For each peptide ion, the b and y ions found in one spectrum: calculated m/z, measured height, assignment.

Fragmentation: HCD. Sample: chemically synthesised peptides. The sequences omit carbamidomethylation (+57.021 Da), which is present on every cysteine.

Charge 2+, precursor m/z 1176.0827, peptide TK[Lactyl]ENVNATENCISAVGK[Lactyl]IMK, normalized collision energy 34
1) 147.113 / 26 (y1)
2) 278.153 / 30 (y2)
3) 302.171 / 85 (b2)
4) 391.237 / 26 (y3)
5) 431.214 / 56 (b3)
6) 545.257 / 20 (b4)
7) 591.353 / 15 (y4)
8) 644.325 / 33 (b5)
9) 648.375 / 100 (y5)
10) 747.443 / 35 (y6)
11) 818.480 / 28 (y7)
12) 829.405 / 7 (b7)
13) 905.512 / 51 (y8)
14) 1018.597 / 20 (y9)
15) 1593.797 / 21 (y14)

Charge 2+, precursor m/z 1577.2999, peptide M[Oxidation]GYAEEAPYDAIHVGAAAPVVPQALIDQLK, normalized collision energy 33
1) 147.113 / 6 (y1)
2) 205.064 / 7 (b2)
3) 260.197 / 8 (y2)
4) 368.127 / 18 (b3)
5) 388.255 / 14 (y3)
6) 439.165 / 6 (b4)
7) 503.282 / 31 (y4)
8) 568.207 / 6 (b5)
9) 616.366 / 21 (y5)
10) 697.250 / 6 (b6)
11) 729.451 / 21 (y6)
12) 768.287 / 8 (b7)
13) 800.488 / 17 (y7)
14) 1025.599 / 100 (y9)
15) 1124.667 / 14 (y10)
16) 1214.467 / 2 (b11)
17) 1320.789 / 30 (y12)
18) 1391.826 / 12 (y13)
19) 1462.863 / 5 (y14)
20) 1464.610 / 8 (b13)
21) 1533.900 / 3 (y15)
22) 1563.678 / 4 (b14)
23) 1590.921 / 13 (y16)
24) 1689.990 / 3 (y17)
25) 1762.774 / 3 (b17)
26) 1827.049 / 6 (y18)
27) 1833.811 / 5 (b18)

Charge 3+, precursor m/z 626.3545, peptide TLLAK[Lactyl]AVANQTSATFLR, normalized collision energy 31
1) 175.119 / 34 (y1)
2) 215.139 / 77 (b2)
3) 268.663 / 1 (y4^2)
4) 288.203 / 14 (y2)
5) 300.192 / 3 (b5^2)
6) 304.182 / 2 (y5^2)
7) 328.223 / 20 (b3)
8) 335.710 / 6 (b6^2)
9) 385.245 / 17 (b7^2)
10) 398.222 / 1 (y7^2)
11) 399.260 / 10 (b4)
12) 420.763 / 1 (b8^2)
13) 435.271 / 17 (y3)
14) 462.251 / 2 (y8^2)
15) 477.785 / 2 (b9^2)
16) 536.319 / 31 (y4)
17) 541.814 / 1 (b10^2)
18) 592.338 / 4 (b11^2)
19) 599.376 / 7 (b5)
20) 607.356 / 34 (y5)
21) 670.413 / 22 (b6)
22) 694.388 / 100 (y6)
23) 769.482 / 10 (b7)
24) 795.430 / 77 (b15^2)
25) 795.436 / 77 (y7)
26) 840.519 / 6 (b8)
27) 923.495 / 12 (y8)
28) 1037.537 / 15 (y9)
29) 1082.620 / 1 (b10)
30) 1108.575 / 11 (y10)
31) 1207.643 / 7 (y11)
32) 1278.680 / 3 (y12)
33) 1478.796 / 1 (y13)

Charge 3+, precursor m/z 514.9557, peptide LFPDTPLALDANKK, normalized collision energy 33
1) 147.113 / 100 (y1)
2) 261.160 / 15 (b2)
3) 344.703 / 13 (y6^2)
4) 358.213 / 14 (b3)
5) 389.251 / 17 (y3)
6) 460.288 / 32 (y4)
7) 485.290 / 18 (y9^2)
8) 535.814 / 25 (y10^2)
9) 575.315 / 41 (y5)
10) 641.854 / 19 (y12^2)
11) 688.399 / 42 (y6)
12) 759.436 / 49 (y7)
13) 872.520 / 19 (y8)
14) 969.573 / 92 (y9)

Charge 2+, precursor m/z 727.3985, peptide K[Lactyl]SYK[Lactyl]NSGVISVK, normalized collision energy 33
1) 147.113 / 47 (y1)
2) 246.181 / 18 (y2)
3) 288.155 / 55 (b2)
4) 333.213 / 75 (y3)
5) 446.297 / 50 (y4)
6) 451.219 / 51 (b3)
7) 455.219 / 4 (b7^2)
8) 502.293 / 5 (y9^2)
9) 545.366 / 6 (y5)
10) 583.824 / 9 (y10^2)
11) 602.387 / 21 (y6)
12) 651.335 / 10 (b4)
13) 654.346 / 5 (b11^2)
14) 689.419 / 44 (y7)
15) 765.378 / 4 (b5)
16) 803.462 / 100 (y8)
17) 852.410 / 5 (b6)
18) 909.431 / 9 (b7)
19) 1003.578 / 65 (y9)
20) 1008.500 / 10 (b8)
21) 1166.642 / 87 (y10)
22) 1253.674 / 89 (y11)

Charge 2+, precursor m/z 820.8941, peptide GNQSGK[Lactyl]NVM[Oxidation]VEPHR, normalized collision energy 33
1) 172.072 / 12 (b2)
2) 175.119 / 21 (y1)
3) 300.130 / 11 (b3)
4) 312.178 / 6 (y2)
5) 387.162 / 5 (b4)
6) 409.231 / 100 (y3)
7) 444.184 / 2 (b5)
8) 499.248 / 2 (y8^2)
9) 538.273 / 35 (y4)
10) 627.817 / 2 (y10^2)
11) 637.342 / 20 (y5)
12) 644.300 / 4 (b6)
13) 671.333 / 3 (y11^2)
14) 735.362 / 2 (y12^2)
15) 758.343 / 2 (b7)
16) 784.377 / 30 (y6)
17) 857.411 / 5 (b8)
18) 883.445 / 17 (y7)
19) 997.488 / 32 (y8)
20) 1004.447 / 1 (b9)
21) 1197.604 / 9 (y9)
22) 1254.626 / 23 (y10)
23) 1341.658 / 24 (y11)
24) 1469.717 / 2 (y12)

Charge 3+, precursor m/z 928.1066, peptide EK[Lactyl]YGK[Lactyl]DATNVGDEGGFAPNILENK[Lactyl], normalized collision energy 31
1) 110.071 / 52 (y1^2)
2) 288.155 / 4 (y4^2)
3) 330.166 / 100 (b2)
4) 375.687 / 17 (b5^2)
5) 433.201 / 18 (b6^2)
6) 450.245 / 47 (y7^2)
7) 468.719 / 9 (b7^2)
8) 493.229 / 45 (b3)
9) 519.243 / 2 (b8^2)
10) 550.251 / 16 (b4)
11) 576.264 / 6 (b9^2)
12) 625.799 / 19 (b10^2)
13) 680.841 / 8 (y12^2)
14) 750.367 / 65 (b5)
15) 802.430 / 11 (y6)
16) 816.399 / 11 (y15^2)
17) 865.394 / 73 (b6)
18) 906.900 / 6 (b16^2)
19) 923.945 / 7 (y17^2)
20) 936.431 / 48 (b7)
21) 942.418 / 5 (b17^2)
22) 1037.479 / 32 (b8)
23) 1104.508 / 7 (b20^2)
24) 1117.589 / 3 (y9)
25) 1151.521 / 19 (b9)
26) 1161.050 / 5 (b21^2)
27) 1231.632 / 4 (y11)
28) 1250.590 / 56 (b10)
29) 1360.674 / 14 (y12)
30) 1422.638 / 22 (b12)
31) 1475.701 / 24 (y13)
32) 1532.723 / 31 (y14)
33) 1631.791 / 3 (y15)